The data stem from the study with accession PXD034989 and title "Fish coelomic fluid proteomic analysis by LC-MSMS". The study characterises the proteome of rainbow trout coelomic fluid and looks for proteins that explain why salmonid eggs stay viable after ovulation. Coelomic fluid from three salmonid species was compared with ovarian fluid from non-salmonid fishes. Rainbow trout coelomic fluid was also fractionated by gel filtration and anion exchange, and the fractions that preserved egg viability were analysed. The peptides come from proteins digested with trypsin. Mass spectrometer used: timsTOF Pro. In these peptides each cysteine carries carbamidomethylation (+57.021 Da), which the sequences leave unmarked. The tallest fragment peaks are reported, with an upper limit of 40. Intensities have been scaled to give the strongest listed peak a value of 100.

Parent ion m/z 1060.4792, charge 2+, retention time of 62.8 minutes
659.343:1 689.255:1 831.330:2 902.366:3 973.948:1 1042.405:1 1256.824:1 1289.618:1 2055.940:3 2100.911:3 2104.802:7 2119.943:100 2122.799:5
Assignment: SSHM[Oxidation]TEAAAPFEWLNEQR
Confidence in the match: toss-up, 60%
Also possible: none of these (toss-up, 40%)
Measured neutral mass: 2118.944 Da
Fragment assignments:
  659.34 y5
  1289.62 y10
  689.26 b6
  831.33 b8
  902.37 b9
  2119.94 p